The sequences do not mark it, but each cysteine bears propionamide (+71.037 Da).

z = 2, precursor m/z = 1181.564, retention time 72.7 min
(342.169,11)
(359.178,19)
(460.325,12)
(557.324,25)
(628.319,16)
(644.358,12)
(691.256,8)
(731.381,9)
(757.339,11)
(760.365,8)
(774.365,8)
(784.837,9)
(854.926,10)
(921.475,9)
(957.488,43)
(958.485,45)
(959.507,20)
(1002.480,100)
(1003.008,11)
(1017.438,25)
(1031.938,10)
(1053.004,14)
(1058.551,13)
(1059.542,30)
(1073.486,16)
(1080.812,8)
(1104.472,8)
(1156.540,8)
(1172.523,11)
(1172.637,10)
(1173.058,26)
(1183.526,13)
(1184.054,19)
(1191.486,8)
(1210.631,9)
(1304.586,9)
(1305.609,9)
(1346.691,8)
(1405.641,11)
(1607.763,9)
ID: MQVPTAEEMSSLTPESSPELAK
Confidence in the match: 0.90
Alternatives: none found
Modifications: none
Chemical formula: C99H164N24O38S2
Theoretical neutral mass: 2361.1080 Da
Matched intensity: 56%
Source protein: Serine/threonine-protein kinase BRSK1 (BRSK1, Q8TDC3)
Location: 571-592
Species: Homo sapiens
Peaks accounted for: {"y19++": 1002.480, "y9 iso1": 958.485, "y9": 957.488, "parent-NH3++": 1173.058, "b9": 1017.438, "y5": 557.324, "b3": 359.178, "b6": 628.319, "y10": 1058.551, "y6": 644.358, "b13": 1405.641, "y7": 731.381, "b12": 1304.586, "b11": 1191.486, "b10": 1104.472}

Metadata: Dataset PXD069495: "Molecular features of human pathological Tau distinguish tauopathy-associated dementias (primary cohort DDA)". The sample comes from Homo sapiens. Sample details: material: cerebral cortex; clinical group: Alzheimer disease; extract: sarkosyl-insoluble fraction. Protease for the digest: trypsin. The measurements were made on timsTOF Pro.